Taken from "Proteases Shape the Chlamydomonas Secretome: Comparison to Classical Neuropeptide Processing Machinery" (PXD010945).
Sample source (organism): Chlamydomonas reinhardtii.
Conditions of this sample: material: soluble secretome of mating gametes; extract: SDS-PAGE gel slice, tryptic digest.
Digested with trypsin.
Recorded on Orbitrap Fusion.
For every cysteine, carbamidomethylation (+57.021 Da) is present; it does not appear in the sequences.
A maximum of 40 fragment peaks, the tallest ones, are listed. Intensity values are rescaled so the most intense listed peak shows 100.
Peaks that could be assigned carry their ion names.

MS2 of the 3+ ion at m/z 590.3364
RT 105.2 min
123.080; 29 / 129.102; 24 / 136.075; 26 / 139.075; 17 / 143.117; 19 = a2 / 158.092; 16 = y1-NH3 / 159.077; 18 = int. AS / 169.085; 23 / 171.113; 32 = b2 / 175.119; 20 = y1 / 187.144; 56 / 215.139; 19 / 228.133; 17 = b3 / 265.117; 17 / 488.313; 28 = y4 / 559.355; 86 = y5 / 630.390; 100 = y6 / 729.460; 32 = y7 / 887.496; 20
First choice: VAGVLGASEGQAVAATVLR (confidence 90%)
PTMs: none; Formula: C76H133N23O25; Monoisotopic mass: 1767.9843 Da; Error: +1.7 ppm; Bonds covered: 7 of 18; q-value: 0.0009; Source protein: Nas2 N-terminal domain-containing protein (CHLRE_04g226950v5, A0A2K3DUP6); Taxon: Chlamydomonas reinhardtii